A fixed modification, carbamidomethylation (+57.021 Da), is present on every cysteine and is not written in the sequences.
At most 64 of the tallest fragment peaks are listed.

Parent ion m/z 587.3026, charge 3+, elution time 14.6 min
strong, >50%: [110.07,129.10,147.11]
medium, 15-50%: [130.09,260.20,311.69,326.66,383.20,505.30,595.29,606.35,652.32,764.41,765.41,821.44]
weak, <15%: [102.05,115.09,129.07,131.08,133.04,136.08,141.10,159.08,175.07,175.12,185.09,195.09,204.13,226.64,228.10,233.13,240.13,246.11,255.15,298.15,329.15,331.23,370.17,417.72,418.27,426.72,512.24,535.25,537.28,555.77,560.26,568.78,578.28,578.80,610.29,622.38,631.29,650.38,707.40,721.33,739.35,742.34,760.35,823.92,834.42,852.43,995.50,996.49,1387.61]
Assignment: IGHRSVDSSGGTTSSALK (almost certain)
Mods: none; Molecular formula: C71H122N24O28; Error: -0.0 ppm; Explained intensity: 64%; Bond coverage: 13 of 17; Neutral mass: 1758.886 Da
Peak annotations: 147.11 y(1) +K, 260.20 y(2) +L, 331.23 y(3) +A, 418.27 y(4) +S, 505.30 y(5) +S, 606.35 y(6) +T, 707.40 y(7) +T, 764.41 y(8) +G, 821.44 y(9) +G, 995.50 y(11) +SS, 555.77 y(12)++ +D, 823.92 y(17)++, 650.38 b(6), 765.41 b(7) +D, 383.20 b(7)++, 852.43 b(8) +S, 426.72 b(8)++, 996.49 b(10) +SG, 129.10 y(1)-H2O, 130.09 y(1)-NH3, 834.42 b(8)-H2O, 417.72 b(8)-H2O++, 568.78 b(12)-H2O++, 742.34 b(16)-NH3++, 622.38 a(6), 131.08 internal-GT-CO, 159.08 internal-GT, 175.07 internal-SS, 195.09 internal-GH, 228.10 internal-SSA-H2O, 246.11 internal-SSA, 110.07 Imm-H

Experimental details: Experimental condition: run type: standard. The data were collected using HCD fragmentation. Material: synthetic peptides.